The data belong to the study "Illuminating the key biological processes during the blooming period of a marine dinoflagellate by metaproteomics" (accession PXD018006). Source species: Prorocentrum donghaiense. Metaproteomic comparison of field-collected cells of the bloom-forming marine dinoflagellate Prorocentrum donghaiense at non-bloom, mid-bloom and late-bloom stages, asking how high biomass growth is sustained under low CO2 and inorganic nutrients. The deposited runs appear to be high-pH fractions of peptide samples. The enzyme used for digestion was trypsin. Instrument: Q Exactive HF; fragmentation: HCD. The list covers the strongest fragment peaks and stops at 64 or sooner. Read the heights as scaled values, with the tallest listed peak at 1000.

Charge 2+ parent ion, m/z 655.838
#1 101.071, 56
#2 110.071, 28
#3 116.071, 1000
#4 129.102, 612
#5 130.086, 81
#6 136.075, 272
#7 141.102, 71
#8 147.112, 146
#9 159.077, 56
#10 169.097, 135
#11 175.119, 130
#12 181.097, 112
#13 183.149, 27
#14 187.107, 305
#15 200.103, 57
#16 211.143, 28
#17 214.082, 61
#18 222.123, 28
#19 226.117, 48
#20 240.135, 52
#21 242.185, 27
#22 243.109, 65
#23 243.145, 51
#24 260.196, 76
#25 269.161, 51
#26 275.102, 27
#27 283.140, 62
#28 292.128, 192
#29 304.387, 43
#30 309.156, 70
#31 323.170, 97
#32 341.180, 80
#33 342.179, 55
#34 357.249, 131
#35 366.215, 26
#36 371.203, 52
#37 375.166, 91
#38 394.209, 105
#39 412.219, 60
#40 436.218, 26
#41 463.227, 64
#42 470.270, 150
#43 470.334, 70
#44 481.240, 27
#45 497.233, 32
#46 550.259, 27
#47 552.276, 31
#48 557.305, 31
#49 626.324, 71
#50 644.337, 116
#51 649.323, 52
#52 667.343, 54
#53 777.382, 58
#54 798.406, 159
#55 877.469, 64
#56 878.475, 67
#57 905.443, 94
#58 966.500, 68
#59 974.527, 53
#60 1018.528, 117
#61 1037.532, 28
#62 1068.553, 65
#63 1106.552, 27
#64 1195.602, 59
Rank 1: KNQVSSPGPAASAP
Chance of being right: 0.99
Calculated mass: 1309.6626 Da
Explained intensity: 45%
Cleavages seen: 10 of 13
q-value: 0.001
Source protein: Peridinin-chlorophyll a-binding protein (PCP, A0A2U8YM09)
Location: 201-214
Termini: one end was not made by the enzyme
Marked peaks:
immonium Q 101.071
y1 116.071
y2-H2O 169.097
y2 187.107
b2-NH3 226.117
internal PAA 240.135
b2 243.145
internal PGPA 323.170
internal NQV 342.179
b3 371.203
internal PGPAA 394.209
b4 470.270
internal PGPAAS 481.240
y7-H2O 552.276
b5 557.305
b6-H2O 626.324
b6 644.337
y8-H2O 649.323
y8 667.343
b8 798.406
b10 966.500
b11 1037.532
b12-H2O 1106.552
b13 1195.602